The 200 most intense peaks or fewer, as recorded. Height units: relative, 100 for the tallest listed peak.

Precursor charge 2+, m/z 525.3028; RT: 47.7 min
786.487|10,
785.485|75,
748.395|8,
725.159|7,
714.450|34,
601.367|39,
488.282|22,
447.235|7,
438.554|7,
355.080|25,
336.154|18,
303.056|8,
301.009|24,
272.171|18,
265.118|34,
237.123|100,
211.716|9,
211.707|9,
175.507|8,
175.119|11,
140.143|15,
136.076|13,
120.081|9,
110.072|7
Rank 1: TYALLLAER
Confidence: 0.99
Alternatives: n/a
Molecular formula: C48H80N12O14 | Share of listed intensity explained: 69% | Bonds covered: 5 of 8 | Measured neutral mass: 1048.591 Da | Order taken from the database: T1-Y2, L6-E8
Explained peaks: 237.12: a2, 785.49: y7, 601.37: y5, 265.12: b2, 714.45: y6, 488.28: y4, 336.15: b3, 136.08: Imm-Y, 175.12: y1, 786.49: y7 M+1

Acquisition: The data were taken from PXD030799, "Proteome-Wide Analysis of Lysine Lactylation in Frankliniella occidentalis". The origin of the sample is Frankliniella sp. BIOUG14947-G11. Enzyme: trypsin. Precursors were fragmented using HCD; instrument: Q Exactive HF.